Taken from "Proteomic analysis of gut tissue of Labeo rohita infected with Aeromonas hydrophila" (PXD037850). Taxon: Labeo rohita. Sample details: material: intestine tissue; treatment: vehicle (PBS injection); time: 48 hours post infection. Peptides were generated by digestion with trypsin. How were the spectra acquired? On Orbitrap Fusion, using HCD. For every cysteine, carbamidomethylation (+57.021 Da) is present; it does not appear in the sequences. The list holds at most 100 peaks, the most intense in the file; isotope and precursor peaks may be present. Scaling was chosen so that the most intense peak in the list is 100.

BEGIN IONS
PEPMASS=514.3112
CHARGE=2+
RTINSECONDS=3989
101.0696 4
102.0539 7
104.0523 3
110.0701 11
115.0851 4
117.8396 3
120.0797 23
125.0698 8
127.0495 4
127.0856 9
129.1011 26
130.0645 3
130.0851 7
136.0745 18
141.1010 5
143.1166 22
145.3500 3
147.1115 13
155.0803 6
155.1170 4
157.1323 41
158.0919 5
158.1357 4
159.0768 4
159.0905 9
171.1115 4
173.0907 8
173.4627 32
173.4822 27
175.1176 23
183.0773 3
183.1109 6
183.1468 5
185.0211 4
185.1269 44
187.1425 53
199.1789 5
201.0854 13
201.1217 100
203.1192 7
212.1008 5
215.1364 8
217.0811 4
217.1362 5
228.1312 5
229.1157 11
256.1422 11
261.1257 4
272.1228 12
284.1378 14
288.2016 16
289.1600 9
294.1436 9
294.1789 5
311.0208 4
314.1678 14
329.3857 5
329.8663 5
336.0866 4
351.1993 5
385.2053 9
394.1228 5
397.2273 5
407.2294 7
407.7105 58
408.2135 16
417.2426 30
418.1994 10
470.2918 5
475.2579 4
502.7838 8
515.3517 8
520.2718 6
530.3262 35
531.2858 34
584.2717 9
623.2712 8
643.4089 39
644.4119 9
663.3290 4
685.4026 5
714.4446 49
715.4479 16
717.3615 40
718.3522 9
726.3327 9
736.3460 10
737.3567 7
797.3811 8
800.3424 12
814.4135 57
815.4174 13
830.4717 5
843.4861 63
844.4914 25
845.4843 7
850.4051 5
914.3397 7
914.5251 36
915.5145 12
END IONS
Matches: {"LAEALIELR": "99%"}
Elemental formula: C46H82N12O14 | Calculated mass: 1026.6073 Da | Precursor mass error: +0.5 ppm | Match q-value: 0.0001 | Precursor neutral mass: 1026.608 Da
Fragment matches:
y1: 175.1176
y2: 288.2016
y3: 417.2426
y4: 530.3262
y5: 643.4089
y6: 714.4446
y7: 843.4861
y8: 914.5251
b2: 185.1269
b3: 314.1678
b4: 385.2053
y1-NH3: 158.0919
a2: 157.1323
int(AEA): 272.1228
immonium E: 102.0539
a2 isotope: 158.1357
y5 isotope: 644.4119
y6 isotope: 715.4479
y7 isotope: 844.4914
Probably co-isolated: TIPWLENR, 2+, precursor 514.78. Ions: b2 215.1364, y2 289.1600, y3 418.1994, y4 531.2858, y5 717.3615, y6 814.4135